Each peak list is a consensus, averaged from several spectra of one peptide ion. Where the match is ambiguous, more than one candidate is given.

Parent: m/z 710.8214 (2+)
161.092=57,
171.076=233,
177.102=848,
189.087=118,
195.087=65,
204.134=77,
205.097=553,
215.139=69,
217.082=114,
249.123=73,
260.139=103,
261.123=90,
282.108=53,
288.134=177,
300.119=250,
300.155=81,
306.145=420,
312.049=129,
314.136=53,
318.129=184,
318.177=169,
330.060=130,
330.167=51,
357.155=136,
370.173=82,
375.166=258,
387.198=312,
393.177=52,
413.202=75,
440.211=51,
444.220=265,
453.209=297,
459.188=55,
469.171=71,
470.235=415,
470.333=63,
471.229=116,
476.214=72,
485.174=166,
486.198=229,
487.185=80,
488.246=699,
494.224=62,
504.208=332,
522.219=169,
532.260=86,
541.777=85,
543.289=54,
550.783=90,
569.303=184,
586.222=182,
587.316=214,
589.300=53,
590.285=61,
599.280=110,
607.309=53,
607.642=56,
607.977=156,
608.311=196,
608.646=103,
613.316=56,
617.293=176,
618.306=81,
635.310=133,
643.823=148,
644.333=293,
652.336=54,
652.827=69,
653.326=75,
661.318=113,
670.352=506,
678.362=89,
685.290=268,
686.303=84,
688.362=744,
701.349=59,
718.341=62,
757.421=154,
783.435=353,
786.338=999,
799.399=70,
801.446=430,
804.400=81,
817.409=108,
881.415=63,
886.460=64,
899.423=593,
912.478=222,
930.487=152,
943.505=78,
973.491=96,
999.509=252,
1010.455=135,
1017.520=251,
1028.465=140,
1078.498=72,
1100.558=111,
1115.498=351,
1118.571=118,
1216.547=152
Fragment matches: y2+ +GK = 204.134; y3+ +N = 318.177; y4+ +S(+79.97) = 485.174; y5+ +T = 586.222; y6+ +V = 685.290; y7+ +T = 786.338; y8+ +I = 899.423; y9+ +E = 1028.465; y10+ +S = 1115.498; y11+ +T = 1216.547; b2+ +GF = 205.097; b3+ +T = 306.145; b4+ +S = 393.177; b5+ +E = 522.219; y4-H3PO4+ = 387.198; y5-H3PO4+ = 488.246; y6-H3PO4+ = 587.316; y7-H3PO4+ = 688.362; y8-H3PO4+ = 801.446; y8-H2O+ = 881.415; y9-H3PO4+ = 930.487; y9-H2O+ = 1010.455; y10-H3PO4+ = 1017.520; y11-H3PO4+ = 1118.571; b3-H2O+ = 288.134; b4-H2O+ = 375.166; b5-H2O+ = 504.208; b6-H2O+ = 617.293; b7-H2O+ = 718.341; b8-H2O+ = 817.409; a2+ = 177.102; a5+ = 494.224; int(TS-CO) = 161.092; int(TS-H2O) = 171.076; int(TS) = 189.087; int(IT) = 215.139; int(SE) = 217.082; int(FT) = 249.123; int(TSE-H2O) = 300.119; int(TSE) = 318.129; int(SEI) = 330.167; int(TVTS(+79.97)) = 469.171; b6-H2O+ 13C = 618.306; y6+ 13C = 686.303
Sequence: GFTSEITVTS(+79.97)NGK [0.98]
Formula: C57H94N15O25P | Share of listed intensity explained: 60% | Backbone bonds with an ion: 10 of 12 | Protein: Phosphocarrier protein HPr (ptsH, P0AA04) | Position in protein: 28-40 | Species: Escherichia coli | Order not fixed by the main ion series: G1-F2, G12-K13

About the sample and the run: The sample analysed here came from Escherichia coli. For these spectra the fragmentation method was HCD.